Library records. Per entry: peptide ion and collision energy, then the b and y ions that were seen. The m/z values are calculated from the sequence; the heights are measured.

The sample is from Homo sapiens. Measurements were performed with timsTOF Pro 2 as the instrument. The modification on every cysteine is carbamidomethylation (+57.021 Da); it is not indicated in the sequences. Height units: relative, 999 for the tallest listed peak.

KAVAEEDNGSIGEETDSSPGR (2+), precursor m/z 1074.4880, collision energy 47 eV
	299.208|494 b_3
	499.287|999 b_5
	503.257|103 y_5
	1034.438|103 y_10
	1405.619|562 y_14

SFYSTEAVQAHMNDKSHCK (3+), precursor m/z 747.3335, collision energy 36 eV
	235.108|505 b_2
	398.171|467 b_3
	444.202|801 y_3
	485.203|527 b_4
	510.223|417 y_8^2+
	531.234|445 y_4
	578.753|500 y_9^2+
	614.271|500 y_10^2+
	659.329|269 y_5
	727.835|467 y_12^2+
	763.354|999 y_13^2+
	786.330|236 b_7
	827.875|521 y_14^2+
	878.399|280 y_15^2+
	885.399|351 b_8
	888.399|126 y_7
	921.915|851 y_16^2+
	1003.446|560 y_17^2+
	1019.440|192 y_8
	1076.981|340 y_18^2+

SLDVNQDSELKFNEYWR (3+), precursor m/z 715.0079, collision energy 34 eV
	201.123|211 b_2
	316.150|452 b_3
	361.198|189 y_2
	415.219|195 b_4
	521.759|354 y_7^2+
	524.262|153 y_3
	529.262|27 b_5
	578.301|495 y_8^2+
	642.822|238 y_9^2+
	653.304|220 y_4
	657.320|110 b_6
	686.338|397 y_10^2+
	743.852|293 y_11^2+
	767.347|98 y_5
	772.347|324 b_7
	807.881|999 y_12^2+
	864.902|877 y_13^2+
	914.416|327 y_6
	914.437|794 y_14^2+
	971.950|926 y_15^2+
	1028.492|214 y_16^2+
	1042.510|92 y_7
	1155.595|64 y_8
	1284.637|101 y_9
	1371.669|177 y_10

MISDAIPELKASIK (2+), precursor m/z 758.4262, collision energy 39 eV
	245.132|309 b_2
	260.197|280 y_2
	332.164|240 b_3
	418.266|260 y_4
	447.191|272 b_4
	518.228|999 b_5
	546.361|240 y_5
	631.312|548 b_6
	659.445|223 y_6
	788.488|158 y_7
	885.540|853 y_8
	998.624|325 y_9
	1069.662|118 y_10
	1184.688|268 y_11
	1271.721|349 y_12
	1369.740|85 b_13
	1384.805|49 y_13

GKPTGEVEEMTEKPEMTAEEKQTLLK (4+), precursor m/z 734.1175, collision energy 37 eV
	283.176|755 b_3
	441.246|280 b_5
	474.329|633 y_4
	530.306|589 y_9^2+
	570.288|999 b_6
	580.830|489 y_10^2+
	602.387|769 y_5
	669.357|295 b_7
	730.482|288 y_6
	759.398|424 y_13^2+
	798.399|237 b_8
	927.442|460 b_9
	988.567|956 y_8
	1037.969|410 b_19^2+
	1059.604|597 y_9
	1068.532|410 y_18^2+
	1102.490|712 b_20^2+
	1133.053|467 y_19^2+
	1182.587|424 y_20^2+
	1275.619|223 y_22^2+
	1288.573|331 b_12
	1517.788|273 y_13

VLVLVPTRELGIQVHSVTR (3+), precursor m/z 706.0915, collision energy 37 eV
	213.160|260 b_2
	300.167|875 y_5^2+
	312.228|627 b_3
	375.235|620 y_3
	413.730|408 y_7^2+
	425.312|715 b_4
	462.267|355 y_4
	470.272|414 y_8^2+
	498.783|514 y_9^2+
	524.381|639 b_5
	555.325|331 y_10^2+
	599.326|420 y_5
	645.911|431 b_12^2+
	698.394|426 y_6
	722.481|59 b_7
	796.947|816 y_14^2+
	826.453|396 y_7
	846.481|573 y_15^2+
	903.023|727 y_16^2+
	921.054|313 b_17^2+
	939.537|236 y_8
	952.557|999 y_17^2+
	996.559|360 y_9
	1007.625|319 b_9
	1009.099|331 y_18^2+
	1109.643|296 y_10
	1177.730|378 b_11
	1238.685|461 y_11